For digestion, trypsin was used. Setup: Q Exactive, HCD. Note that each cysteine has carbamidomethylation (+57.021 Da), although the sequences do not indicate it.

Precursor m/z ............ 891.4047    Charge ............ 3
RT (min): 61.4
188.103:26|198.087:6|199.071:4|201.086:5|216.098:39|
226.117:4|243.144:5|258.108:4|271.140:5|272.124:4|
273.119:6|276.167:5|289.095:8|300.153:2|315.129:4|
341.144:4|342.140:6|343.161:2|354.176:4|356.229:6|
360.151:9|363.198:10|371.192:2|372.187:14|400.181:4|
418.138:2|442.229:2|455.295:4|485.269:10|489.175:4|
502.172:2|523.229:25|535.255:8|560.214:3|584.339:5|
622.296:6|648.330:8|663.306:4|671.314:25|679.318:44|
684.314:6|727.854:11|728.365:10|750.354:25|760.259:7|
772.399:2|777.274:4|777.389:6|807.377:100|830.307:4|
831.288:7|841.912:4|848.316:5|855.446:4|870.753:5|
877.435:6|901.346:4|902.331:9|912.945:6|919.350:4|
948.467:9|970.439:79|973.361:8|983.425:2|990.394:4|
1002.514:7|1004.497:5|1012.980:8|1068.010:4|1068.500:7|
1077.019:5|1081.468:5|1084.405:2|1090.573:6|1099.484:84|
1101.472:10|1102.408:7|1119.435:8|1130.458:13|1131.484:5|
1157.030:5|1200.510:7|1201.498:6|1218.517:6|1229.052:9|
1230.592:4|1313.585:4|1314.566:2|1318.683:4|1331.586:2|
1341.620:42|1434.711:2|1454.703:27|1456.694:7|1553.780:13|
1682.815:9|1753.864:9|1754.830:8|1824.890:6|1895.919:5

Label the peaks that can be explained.
  188.103 a2
  198.087 b2-H2O
  199.071 b2-NH3
  201.086 internal EA
  216.098 b2
  258.108 internal QE
  272.124 internal EAA
  273.119 b3
  276.167 y2
  289.095 internal CQ
  300.153 internal AEV
  342.140 b4-H2O
  343.161 internal EAAA
  354.176 internal K(+114.04)E-H2O
  356.229 internal LK(+114.04)
  360.151 b4
  363.198 y3
  371.192 internal AAEV
  372.187 internal K(+114.04)E
  400.181 internal QEAA
  418.138 internal CQE
  455.295 internal VLK(+114.04)
  485.269 internal LK(+114.04)E
  489.175 internal CQEA
  502.172 b5-H2O
  523.229 y4
  584.339 internal EVLK(+114.04)
  622.296 y5
  648.330 internal LK(+114.04)EY
  671.314 y11^2+
  679.318 y6
  727.854 y12^2+
  750.354 y7
  760.259 b7-NH3
  777.389 y13^2+
  807.377 y8
  830.307 b8-H2O
  831.288 b8-NH3
  841.912 y14^2+
  848.316 b8
  877.435 y15^2+
  901.346 b9-H2O
  902.331 b9-NH3
  912.945 y16^2+
  919.350 b9
  948.467 y17^2+
  970.439 y9
  973.361 b10-NH3
  990.394 b10
  1012.980 y18^2+
  1068.010 y19-H2O^2+
  1068.500 y19-NH3^2+
  1077.019 y19^2+
  1081.468 y10-H2O
  1099.484 y10
  1102.408 b11-NH3
  1119.435 b11
  1157.030 y20^2+
  1229.052 y22^2+
  1313.585 b13-H2O
  1314.566 b13-NH3
  1331.586 b13
  1341.620 y11
  1454.703 y12
  1553.780 y13
  1682.815 y14
  1753.864 y15
  1824.890 y16
  1895.919 y17

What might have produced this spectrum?
NTGSCQEAAAEVLK(+114.04)EYGAGVCSTR
Chance of being right: 0.99

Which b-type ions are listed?
b2, b3, b4, b8, b9, b10, b11 and b13.